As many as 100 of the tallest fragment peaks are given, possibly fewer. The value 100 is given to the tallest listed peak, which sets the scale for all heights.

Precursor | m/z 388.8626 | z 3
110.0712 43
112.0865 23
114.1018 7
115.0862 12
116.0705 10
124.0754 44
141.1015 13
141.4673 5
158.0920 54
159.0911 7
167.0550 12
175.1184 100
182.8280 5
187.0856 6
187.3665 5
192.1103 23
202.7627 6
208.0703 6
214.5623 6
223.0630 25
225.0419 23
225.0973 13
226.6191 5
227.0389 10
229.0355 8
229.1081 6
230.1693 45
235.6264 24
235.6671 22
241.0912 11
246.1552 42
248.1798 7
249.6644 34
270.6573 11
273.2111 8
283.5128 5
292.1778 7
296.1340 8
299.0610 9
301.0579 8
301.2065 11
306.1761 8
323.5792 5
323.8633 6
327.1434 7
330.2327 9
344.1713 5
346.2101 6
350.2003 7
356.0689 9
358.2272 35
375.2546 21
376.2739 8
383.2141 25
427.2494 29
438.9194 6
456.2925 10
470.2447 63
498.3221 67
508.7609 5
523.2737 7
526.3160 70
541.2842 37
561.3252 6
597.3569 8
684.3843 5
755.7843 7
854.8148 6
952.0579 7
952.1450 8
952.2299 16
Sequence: [+229.1629]-AGS[+79.9663]VASHAR (prob. 99%)
Chemical formula: C42[13C]4H79N15[15N]O17P | Monoisotopic mass: 1163.5651 Da | Precursor error: +0.7 ppm | Backbone bonds with an ion: 7 of 8 | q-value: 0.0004 | Order taken from the database: S3-V4
Identified fragments: y(1) (175.1184), y(2) (246.1552), y(3) (383.2141), y(3)^2+ (192.1103), y(4) (470.2447), y(4)^2+ (235.6264), y(5) (541.2842), b(1) (301.2065), b(2) (358.2272), y(1)-NH3 (158.0920), y(4)-H2O^2+ (226.6191), y(5)-H2O (523.2737), b(3)-H3PO4 (427.2494), b(4)-H3PO4 (526.3160), b(5)-H3PO4 (597.3569), b(6)-H3PO4 (684.3843), a(1) (273.2111), a(2) (330.2327), internal SH (225.0973), internal ASH (296.1340), imm H (110.0712), imm R-NH3 (112.0865), tag ion (230.1693)

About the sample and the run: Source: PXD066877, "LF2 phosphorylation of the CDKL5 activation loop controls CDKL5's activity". The sample comes from Chlamydomonas reinhardtii. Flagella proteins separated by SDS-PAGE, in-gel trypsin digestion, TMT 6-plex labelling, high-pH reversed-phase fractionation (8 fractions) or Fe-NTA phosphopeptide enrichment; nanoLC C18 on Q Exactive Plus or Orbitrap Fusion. Recorded for this sample: method: TMT 6-plex, Q Exactive Plus. Protein digestion was performed with trypsin. Fragment ions were generated by HCD.